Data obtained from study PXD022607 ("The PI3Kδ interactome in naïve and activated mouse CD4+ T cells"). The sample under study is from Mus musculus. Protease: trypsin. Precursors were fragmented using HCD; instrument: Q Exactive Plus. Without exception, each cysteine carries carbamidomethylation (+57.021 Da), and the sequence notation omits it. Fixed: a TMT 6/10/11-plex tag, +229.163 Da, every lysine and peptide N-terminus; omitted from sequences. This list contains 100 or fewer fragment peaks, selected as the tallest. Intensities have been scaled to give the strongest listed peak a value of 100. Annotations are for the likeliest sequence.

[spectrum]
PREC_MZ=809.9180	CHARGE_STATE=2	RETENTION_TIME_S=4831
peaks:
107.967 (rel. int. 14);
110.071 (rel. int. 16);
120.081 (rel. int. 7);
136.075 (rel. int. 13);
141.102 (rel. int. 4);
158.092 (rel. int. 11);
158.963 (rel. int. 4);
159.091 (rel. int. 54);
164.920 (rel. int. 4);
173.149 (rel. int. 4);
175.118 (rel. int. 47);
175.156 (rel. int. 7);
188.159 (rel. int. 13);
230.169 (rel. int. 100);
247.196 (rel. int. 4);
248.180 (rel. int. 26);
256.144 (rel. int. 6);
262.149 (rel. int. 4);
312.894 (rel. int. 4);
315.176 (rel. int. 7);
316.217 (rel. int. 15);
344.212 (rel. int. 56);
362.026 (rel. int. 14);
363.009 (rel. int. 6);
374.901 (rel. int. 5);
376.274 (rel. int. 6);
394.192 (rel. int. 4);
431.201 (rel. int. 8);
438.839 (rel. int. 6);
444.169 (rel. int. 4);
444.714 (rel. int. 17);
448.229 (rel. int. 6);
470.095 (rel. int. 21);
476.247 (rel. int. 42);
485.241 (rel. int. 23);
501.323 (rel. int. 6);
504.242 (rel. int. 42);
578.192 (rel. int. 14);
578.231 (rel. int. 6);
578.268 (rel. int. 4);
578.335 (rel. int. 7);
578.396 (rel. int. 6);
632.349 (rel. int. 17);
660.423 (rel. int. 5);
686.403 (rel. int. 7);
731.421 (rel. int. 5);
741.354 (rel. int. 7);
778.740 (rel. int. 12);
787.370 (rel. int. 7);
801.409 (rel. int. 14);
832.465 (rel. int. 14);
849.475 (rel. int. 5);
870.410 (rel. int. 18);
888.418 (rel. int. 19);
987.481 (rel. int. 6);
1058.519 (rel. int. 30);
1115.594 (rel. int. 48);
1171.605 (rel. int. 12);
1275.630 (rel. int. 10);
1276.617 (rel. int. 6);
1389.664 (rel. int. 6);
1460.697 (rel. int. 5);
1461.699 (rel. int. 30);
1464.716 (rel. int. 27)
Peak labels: 175.118 (y1 +R), 262.149 (y2 +S), 448.229 (y3 +W), 632.349 (y5 +AL), 731.421 (y6 +V), 832.465 (y7 +T), 1115.594 (y9 +PW), 1275.630 (y10 +C), 344.212 (b1 +N), 504.242 (b2 +C), 787.370 (b4 +PW), 888.418 (b5 +T), 987.481 (b6 +V), 1058.519 (b7 +A), 1171.605 (b8 +L), 158.092 (y1-NH3), 431.201 (y3-NH3), 870.410 (b5-H2O), 316.217 (a1), 476.247 (a2), 801.409 (precursor-NH3^2), 444.169 (CPW internal), 159.091 (imm. W), 230.169 (tag ion)
Rank 1: NCPWTVALWSR 0.99
Elemental formula: C71[13C]4H112N19[15N]O18S
Explained intensity: 60%
Bonds covered: 9 of 10
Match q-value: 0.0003
From protein: Spliceosome associated factor 3, U4/U6 recycling protein (Sart3, Q9JLI8)
Protein's organism: Mus musculus
Precursor neutral mass: 1617.821 Da
Stretches of unproven order: P3-W4